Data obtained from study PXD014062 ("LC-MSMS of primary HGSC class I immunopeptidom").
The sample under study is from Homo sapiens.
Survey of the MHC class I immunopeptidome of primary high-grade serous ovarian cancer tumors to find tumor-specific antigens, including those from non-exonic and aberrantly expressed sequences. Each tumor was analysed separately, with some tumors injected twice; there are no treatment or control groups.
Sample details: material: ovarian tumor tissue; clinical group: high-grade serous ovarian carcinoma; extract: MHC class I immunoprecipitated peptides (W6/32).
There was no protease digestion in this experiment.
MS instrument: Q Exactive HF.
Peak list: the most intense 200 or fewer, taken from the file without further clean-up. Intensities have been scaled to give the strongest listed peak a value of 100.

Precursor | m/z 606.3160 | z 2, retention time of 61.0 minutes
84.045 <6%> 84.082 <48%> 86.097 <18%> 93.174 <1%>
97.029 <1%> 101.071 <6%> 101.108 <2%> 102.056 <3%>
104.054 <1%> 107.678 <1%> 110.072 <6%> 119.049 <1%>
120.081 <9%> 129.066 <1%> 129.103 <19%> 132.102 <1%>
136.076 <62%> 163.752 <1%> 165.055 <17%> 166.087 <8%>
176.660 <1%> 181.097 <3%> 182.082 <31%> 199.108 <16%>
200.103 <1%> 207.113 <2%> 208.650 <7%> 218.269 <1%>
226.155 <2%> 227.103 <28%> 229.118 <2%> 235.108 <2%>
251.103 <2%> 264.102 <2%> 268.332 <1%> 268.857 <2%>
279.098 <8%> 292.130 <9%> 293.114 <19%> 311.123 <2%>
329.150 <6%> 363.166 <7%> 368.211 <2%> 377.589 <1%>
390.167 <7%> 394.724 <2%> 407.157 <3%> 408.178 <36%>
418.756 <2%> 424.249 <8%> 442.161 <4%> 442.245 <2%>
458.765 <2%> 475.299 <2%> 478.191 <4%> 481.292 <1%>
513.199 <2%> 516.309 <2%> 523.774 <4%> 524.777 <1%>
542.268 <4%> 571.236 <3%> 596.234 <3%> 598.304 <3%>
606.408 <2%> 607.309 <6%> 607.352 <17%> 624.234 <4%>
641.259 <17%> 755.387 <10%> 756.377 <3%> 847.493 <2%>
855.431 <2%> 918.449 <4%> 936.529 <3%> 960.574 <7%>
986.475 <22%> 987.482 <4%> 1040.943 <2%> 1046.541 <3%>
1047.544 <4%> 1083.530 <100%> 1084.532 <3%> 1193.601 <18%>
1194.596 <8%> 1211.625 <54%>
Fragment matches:
166.087 y1+
329.150 y2+
756.377 y6+
855.431 y7+
986.475 y8+
1083.530 y9+
542.268 y9++
226.155 b2+
442.245 b8++
1046.541 b9+
523.774 b9++
101.108 a1+
1211.625 p+
84.082 immonium K-NH3
104.054 immonium M
120.081 immonium F
136.076 immonium Y
987.482 y8+ iso1
1084.532 y9+ iso1
Proposed sequence: KPMVRDGVYF, secure
Molecular formula: C56H86N14O14S | Calculated mass: 1210.6169 Da | Share of listed intensity explained: 45% | Backbone bonds with an ion: 6 of 9 | Protein's organism: Homo sapiens | Measured neutral mass: 1210.617 Da | Order not fixed by the main ion series: R5-V8